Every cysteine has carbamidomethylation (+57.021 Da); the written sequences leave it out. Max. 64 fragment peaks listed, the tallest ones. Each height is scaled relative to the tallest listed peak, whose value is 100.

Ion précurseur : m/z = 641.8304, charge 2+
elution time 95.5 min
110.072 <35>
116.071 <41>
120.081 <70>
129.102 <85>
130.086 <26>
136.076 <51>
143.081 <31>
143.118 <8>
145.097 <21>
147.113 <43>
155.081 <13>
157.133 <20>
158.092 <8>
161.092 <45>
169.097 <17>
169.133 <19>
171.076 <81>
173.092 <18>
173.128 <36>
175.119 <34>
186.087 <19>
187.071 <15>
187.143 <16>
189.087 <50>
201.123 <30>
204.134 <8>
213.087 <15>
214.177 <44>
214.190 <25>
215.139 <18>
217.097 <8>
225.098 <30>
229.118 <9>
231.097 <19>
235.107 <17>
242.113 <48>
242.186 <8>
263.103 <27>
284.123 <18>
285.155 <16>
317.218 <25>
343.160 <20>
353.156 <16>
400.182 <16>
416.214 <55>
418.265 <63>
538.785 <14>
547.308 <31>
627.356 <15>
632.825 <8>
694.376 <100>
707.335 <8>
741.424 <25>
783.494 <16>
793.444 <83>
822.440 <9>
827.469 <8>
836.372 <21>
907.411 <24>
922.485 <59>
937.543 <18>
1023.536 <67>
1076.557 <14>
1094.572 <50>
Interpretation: STATEVFETGIK - near certain, 99%
Modified residues: none
Chemical formula: C56H91N13O21
Calculated mass: 1281.6452 Da
Precursor mass error: +0.8 ppm
Bond coverage: 9 of 11
Measured neutral mass: 1281.646 Da
Termini: one end was not made by the enzyme
Order taken from the database: S1-T2, G10-I11
Fragment annotation:
120.08 → imm F
129.10 → y1-18
130.09 → y1-17
145.10 → internal-TA-28
147.11 → y1
155.08 → internal-TA-18
161.09 → a2
171.08 → b2-18
173.09 → internal-TA
189.09 → b2
201.12 → internal-EV-28
213.09 → internal-TE-18
229.12 → internal-EV
231.10 → internal-TE
242.11 → b3-18
242.19 → y2-18
317.22 → y3
343.16 → b4-18
418.27 → y4
538.79 → y10-18^2+
547.31 → y5
632.83 → prec-18^2+
694.38 → y6
793.44 → y7
922.49 → y8
1023.54 → y9
1076.56 → y10-18
1094.57 → y10

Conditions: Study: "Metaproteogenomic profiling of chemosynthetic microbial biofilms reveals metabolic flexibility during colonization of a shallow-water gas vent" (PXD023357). Sample conditions: organism: microbial mat metagenome (Epsilon- and Gammaproteobacteria); material: filamentous microbial biofilm; setting: shallow-water marine gas vent, about 3 m depth; extract: total protein, Laemmli buffer and urea, in-gel trypsin digest; method: label-free nanoLC-MS/MS, C18, Q Exactive HF, data-dependent acquisition. Digestion enzyme: trypsin.